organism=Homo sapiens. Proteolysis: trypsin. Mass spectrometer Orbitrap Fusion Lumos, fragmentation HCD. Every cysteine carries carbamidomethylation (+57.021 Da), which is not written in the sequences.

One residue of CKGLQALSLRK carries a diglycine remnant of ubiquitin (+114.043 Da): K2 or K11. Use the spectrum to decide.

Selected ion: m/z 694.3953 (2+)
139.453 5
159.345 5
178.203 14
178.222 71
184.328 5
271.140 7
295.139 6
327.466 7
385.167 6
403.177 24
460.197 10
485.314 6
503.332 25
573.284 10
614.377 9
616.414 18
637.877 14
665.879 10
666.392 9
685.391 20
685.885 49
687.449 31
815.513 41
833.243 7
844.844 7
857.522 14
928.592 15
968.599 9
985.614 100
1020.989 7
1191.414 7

Localization to K2 is in line with y6 at 687.449, y7 at 815.513 and y9 at 985.614; localization to K11 is not. The position is K2, as in CK[+114.0429]GLQALSLRK.

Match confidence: near certain, 99%
Annotated peaks:
385.167	b2-H2O
403.177	b2
460.197	b3
485.314	y4-H2O
503.332	y4
573.284	b4
614.377	y10++
616.414	y5
685.391	precursor-H2O++
685.885	precursor-NH3++
687.449	y6
815.513	y7
928.592	y8
968.599	y9-NH3
985.614	y9